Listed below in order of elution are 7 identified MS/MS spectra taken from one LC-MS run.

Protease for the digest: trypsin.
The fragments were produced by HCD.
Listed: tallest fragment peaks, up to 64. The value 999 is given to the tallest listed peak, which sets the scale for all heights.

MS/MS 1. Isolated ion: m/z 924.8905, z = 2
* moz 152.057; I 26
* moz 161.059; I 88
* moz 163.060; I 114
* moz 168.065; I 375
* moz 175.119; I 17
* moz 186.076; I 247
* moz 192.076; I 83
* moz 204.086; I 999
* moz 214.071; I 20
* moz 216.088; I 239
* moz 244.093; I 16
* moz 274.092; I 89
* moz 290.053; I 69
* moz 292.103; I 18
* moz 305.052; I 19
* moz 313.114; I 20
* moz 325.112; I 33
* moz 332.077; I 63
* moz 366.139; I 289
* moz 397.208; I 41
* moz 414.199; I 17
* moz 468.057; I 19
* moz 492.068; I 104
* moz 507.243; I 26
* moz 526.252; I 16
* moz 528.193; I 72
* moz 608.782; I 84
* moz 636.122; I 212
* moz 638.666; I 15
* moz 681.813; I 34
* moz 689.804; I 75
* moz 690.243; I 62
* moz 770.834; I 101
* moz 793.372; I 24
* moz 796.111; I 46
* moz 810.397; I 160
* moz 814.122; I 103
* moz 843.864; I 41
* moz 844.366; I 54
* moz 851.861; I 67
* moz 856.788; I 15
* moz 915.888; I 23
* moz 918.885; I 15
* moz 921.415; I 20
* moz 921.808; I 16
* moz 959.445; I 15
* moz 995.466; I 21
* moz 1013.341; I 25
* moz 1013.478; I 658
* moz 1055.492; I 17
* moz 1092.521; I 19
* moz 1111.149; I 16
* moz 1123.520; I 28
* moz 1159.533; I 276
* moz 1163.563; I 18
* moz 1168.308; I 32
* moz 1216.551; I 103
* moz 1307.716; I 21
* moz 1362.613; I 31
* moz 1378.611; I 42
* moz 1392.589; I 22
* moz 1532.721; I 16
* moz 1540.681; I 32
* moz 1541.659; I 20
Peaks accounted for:
  168.065 HexNAc-2H2O oxonium
  186.076 HexNAc-H2O oxonium
  204.086 HexNAc oxonium
  244.093 int(NE)
  366.139 HexHexNAc oxonium
  397.208 y3+
  414.199 b4+
  507.243 Y1++
  526.252 y4+
  528.193 Hex2HexNAc oxonium
  608.782 Y2++
  681.813 Y2+Fuc++
  689.804 Y3++
  770.834 Y4++
  810.397 Y0+
  851.861 Y5++
  1013.478 Y1+
  1159.533 Y1+Fuc+
  1216.551 Y2+
  1362.613 Y2+Fuc+
  1378.611 Y3+
  1540.681 Y4+
Likeliest peptide: GINESYK carrying about 1038 Da of N-glycan of unsettled composition (90%)
Neutral mass: 1847.766 Da

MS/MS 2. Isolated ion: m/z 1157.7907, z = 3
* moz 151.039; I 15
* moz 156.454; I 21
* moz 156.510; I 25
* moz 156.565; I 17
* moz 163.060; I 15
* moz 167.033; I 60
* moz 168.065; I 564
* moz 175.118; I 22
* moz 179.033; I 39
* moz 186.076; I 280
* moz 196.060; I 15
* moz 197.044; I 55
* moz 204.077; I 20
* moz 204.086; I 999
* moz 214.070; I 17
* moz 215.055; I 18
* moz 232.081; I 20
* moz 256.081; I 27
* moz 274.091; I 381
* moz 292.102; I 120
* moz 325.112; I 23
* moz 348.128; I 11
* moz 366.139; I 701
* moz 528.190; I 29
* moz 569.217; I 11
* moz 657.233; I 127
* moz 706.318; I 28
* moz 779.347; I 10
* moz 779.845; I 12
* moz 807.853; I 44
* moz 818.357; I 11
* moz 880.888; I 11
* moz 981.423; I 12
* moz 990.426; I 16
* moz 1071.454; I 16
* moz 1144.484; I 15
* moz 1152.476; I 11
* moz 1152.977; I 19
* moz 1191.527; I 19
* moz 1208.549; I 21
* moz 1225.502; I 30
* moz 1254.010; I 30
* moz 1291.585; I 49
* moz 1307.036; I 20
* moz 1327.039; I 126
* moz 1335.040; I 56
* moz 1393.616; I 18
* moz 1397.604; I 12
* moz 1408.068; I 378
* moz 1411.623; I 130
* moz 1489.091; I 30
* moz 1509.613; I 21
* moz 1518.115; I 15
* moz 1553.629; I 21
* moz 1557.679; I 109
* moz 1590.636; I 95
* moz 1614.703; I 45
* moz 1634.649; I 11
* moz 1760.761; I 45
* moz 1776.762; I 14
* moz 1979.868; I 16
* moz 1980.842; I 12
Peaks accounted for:
  168.065 HexNAc-2H2O oxonium
  175.118 y1+
  186.076 HexNAc-H2O oxonium
  204.086 HexNAc oxonium
  274.091 NeuAc-H2O oxonium
  292.102 NeuAc oxonium
  366.139 HexHexNAc oxonium
  528.190 Hex2HexNAc oxonium
  657.233 HexHexNAcNeuAc oxonium
  706.318 Y1++
  779.347 Y1+Fuc++
  779.845 Y1+Fuc++ M+1
  807.853 Y2++
  818.357 y7+
  880.888 Y2+Fuc++
  981.423 y8+
  1208.549 Y0+
  1411.623 Y1+
  1557.679 Y1+Fuc+
  1614.703 Y2+
  1760.761 Y2+Fuc+
  1776.762 Y3+
Likeliest peptide: IN(+2262.81)YSC(+57.02)TTGHR (90%)
Intensity explained: 72%
Neutral mass: 3470.350 Da

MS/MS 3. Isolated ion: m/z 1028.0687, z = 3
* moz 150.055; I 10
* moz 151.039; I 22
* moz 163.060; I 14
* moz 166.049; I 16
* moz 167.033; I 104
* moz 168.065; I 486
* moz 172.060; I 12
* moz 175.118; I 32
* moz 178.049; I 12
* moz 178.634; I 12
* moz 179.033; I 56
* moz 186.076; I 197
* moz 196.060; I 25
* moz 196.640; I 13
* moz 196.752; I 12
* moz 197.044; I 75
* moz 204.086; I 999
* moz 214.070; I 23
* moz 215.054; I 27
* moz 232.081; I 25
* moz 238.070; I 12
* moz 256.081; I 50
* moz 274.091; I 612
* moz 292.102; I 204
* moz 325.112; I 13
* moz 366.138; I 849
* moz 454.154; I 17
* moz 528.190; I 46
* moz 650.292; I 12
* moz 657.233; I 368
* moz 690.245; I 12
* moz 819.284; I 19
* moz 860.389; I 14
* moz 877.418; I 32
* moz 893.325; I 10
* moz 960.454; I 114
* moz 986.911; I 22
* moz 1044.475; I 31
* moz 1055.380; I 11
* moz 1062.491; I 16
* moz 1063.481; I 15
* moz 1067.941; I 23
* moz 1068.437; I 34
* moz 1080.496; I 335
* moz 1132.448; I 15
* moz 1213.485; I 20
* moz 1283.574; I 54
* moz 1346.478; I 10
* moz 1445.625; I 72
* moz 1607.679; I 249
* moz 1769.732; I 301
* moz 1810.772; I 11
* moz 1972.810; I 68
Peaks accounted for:
  168.065 HexNAc-2H2O oxonium
  175.118 y1+
  186.076 HexNAc-H2O oxonium
  204.086 HexNAc oxonium
  274.091 NeuAc-H2O oxonium
  292.102 NeuAc oxonium
  366.138 HexHexNAc oxonium
  528.190 Hex2HexNAc oxonium
  650.292 y5+
  657.233 HexHexNAcNeuAc oxonium
  877.418 Y0+
  1080.496 Y1+
  1283.574 Y2+
  1445.625 Y3+
  1607.679 Y4+
  1769.732 Y5+
Likeliest peptide: N(+2204.77)ISC(+57.02)VER (90%)
Intensity explained: 83%
Neutral mass: 3081.184 Da

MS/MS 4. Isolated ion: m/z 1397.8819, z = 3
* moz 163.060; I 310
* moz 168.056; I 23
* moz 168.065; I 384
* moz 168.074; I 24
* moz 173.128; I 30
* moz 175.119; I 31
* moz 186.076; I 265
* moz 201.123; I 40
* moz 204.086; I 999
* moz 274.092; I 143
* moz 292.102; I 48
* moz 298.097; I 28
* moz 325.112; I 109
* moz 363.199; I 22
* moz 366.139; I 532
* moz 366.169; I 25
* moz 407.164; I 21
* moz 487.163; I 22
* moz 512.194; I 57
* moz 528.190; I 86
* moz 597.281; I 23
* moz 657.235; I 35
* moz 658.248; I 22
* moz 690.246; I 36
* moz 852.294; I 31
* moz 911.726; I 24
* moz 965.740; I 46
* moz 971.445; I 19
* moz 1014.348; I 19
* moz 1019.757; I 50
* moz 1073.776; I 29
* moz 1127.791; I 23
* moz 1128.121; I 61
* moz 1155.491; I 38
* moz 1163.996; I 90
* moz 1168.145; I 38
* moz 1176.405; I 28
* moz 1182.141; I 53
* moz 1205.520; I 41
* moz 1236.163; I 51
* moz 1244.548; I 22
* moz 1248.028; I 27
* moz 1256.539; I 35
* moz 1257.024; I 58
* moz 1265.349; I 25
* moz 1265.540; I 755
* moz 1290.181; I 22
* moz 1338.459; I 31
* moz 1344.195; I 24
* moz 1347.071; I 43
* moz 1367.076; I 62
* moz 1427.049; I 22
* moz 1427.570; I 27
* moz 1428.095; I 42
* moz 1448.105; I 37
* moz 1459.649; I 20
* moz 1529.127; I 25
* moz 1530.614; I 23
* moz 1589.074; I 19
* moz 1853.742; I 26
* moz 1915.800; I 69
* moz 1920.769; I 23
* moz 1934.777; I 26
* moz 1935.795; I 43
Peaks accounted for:
  168.065 HexNAc-2H2O oxonium
  173.128 a2+
  175.119 y1+
  186.076 HexNAc-H2O oxonium
  201.123 b2+
  204.086 HexNAc oxonium
  298.097 int(C(+57.02)H)
  363.199 y3+
  366.139 HexHexNAc oxonium
  528.190 Hex2HexNAc oxonium
  597.281 b5+
  911.726 Y2+++
  965.740 Y3+++
  1019.757 Y4+++
  1073.776 Y5+++
  1163.996 Y0++
  1265.540 Y1++
  1367.076 Y2++
  1448.105 Y3++
  1529.127 Y4++
Likeliest peptide: TVVC(+57.02)HC(+57.02)NAESQC(+57.02)LYNQTSR, glycosylated (about 1865 Da of glycan, composition uncertain) (90%)
Neutral mass: 4190.624 Da

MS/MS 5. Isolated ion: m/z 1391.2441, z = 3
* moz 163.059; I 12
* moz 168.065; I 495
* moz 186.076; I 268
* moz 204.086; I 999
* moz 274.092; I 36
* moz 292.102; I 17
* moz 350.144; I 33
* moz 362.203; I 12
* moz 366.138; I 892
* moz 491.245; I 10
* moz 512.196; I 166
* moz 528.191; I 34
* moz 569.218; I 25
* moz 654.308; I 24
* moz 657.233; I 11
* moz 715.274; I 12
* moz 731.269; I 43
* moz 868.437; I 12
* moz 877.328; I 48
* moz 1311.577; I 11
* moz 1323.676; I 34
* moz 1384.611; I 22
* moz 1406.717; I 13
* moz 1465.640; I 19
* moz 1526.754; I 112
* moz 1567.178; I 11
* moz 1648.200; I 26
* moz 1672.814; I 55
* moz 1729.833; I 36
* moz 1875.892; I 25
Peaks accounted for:
  168.065 HexNAc-2H2O oxonium
  186.076 HexNAc-H2O oxonium
  204.086 HexNAc oxonium
  362.203 y3+
  366.138 HexHexNAc oxonium
  491.245 y4+
  512.196 HexHexNAcFuc oxonium
  528.191 Hex2HexNAc oxonium
  654.308 y5+
  868.437 y7+
  1323.676 Y0+
  1526.754 Y1+
  1672.814 Y1+Fuc+
  1729.833 Y2+
  1875.892 Y2+Fuc+
Likeliest peptide: IVNETLYENTK carrying about 2848 Da of N-glycan of unsettled composition (90%)
Neutral mass: 4170.710 Da

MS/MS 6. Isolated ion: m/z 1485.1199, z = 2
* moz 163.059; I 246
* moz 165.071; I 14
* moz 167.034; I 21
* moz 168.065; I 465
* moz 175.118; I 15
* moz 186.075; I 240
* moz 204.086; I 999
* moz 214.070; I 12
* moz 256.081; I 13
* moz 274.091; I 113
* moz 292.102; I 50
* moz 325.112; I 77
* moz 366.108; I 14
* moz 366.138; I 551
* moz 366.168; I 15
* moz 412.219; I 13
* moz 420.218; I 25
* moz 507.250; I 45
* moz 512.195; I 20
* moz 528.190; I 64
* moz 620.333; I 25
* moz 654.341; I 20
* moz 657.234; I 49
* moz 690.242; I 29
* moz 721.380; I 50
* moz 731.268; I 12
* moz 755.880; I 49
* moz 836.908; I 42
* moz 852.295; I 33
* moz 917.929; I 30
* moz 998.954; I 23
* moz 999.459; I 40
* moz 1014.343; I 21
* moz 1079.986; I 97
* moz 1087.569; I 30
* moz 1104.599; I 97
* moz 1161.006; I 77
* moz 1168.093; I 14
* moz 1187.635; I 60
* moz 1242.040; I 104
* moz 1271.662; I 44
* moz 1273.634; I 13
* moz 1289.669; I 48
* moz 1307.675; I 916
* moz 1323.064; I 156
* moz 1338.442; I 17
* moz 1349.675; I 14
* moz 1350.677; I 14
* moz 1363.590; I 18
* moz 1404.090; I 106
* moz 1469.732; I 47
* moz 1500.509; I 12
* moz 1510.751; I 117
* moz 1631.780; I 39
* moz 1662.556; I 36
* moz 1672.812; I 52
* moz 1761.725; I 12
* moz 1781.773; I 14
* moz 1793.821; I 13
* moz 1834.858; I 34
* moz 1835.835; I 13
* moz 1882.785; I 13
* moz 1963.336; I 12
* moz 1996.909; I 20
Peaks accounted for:
  168.065 HexNAc-2H2O oxonium
  175.118 y1+
  186.075 HexNAc-H2O oxonium
  204.086 HexNAc oxonium
  366.138 HexHexNAc oxonium
  420.218 y4+
  507.250 y5+
  528.190 Hex2HexNAc oxonium
  620.333 y6+
  654.341 Y1++
  721.380 y7+
  755.880 Y2++
  836.908 Y3++
  917.929 Y4++
  998.954 Y5++
  999.459 Y5++ M+1
  1104.599 Y0+
  1307.675 Y1+
  1510.751 Y2+
  1672.812 Y3+
  1834.858 Y4+
  1996.909 Y5+
Likeliest peptide: GLNVTLSSTGR plus an N-glycan near 1865 Da; its composition is open (90%)
Neutral mass: 2968.225 Da

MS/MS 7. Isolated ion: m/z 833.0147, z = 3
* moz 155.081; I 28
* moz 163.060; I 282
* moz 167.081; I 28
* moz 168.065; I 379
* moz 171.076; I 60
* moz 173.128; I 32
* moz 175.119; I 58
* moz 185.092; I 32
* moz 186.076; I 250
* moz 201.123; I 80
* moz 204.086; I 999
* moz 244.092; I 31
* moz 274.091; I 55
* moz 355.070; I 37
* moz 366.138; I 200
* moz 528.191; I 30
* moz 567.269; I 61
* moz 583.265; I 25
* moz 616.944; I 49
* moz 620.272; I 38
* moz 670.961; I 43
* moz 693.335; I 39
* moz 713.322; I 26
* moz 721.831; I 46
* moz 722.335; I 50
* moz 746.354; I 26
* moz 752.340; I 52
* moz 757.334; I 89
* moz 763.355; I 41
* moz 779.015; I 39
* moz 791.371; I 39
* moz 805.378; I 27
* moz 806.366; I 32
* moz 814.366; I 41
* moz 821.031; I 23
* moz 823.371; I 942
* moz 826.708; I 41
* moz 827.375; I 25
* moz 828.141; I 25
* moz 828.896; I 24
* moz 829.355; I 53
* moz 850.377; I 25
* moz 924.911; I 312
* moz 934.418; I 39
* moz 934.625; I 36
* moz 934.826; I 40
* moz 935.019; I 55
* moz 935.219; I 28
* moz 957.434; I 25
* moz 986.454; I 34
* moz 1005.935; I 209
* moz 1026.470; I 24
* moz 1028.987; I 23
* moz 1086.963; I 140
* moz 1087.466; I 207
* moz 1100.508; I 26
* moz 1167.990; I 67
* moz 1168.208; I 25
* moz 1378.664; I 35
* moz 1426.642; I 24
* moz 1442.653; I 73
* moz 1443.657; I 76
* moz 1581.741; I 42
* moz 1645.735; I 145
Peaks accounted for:
  168.065 HexNAc-2H2O oxonium
  186.076 HexNAc-H2O oxonium
  201.123 a2+
  204.086 HexNAc oxonium
  244.092 int(NE)
  366.138 HexHexNAc oxonium
  528.191 Hex2HexNAc oxonium
  616.944 Y2+++
  620.272 y4+
  670.961 Y3+++
  693.335 y5-CH4SO+
  721.831 Y0++
  722.335 Y0++ M+1
  757.334 y5+
  805.378 b7-H2O+
  806.366 b7-NH3+
  823.371 Y1++
  924.911 Y2++
  986.454 b8+
  1005.935 Y3++
  1086.963 Y4++
  1087.466 Y4++ M+1
  1100.508 y8+
  1167.990 Y5++
  1442.653 Y0+
  1443.657 Y0+ M+1
  1645.735 Y1+
Likeliest peptide: DLNETIHYM(+15.99)YK, glycosylated (about 1054 Da of glycan, composition uncertain) (90%)
Neutral mass: 2496.022 Da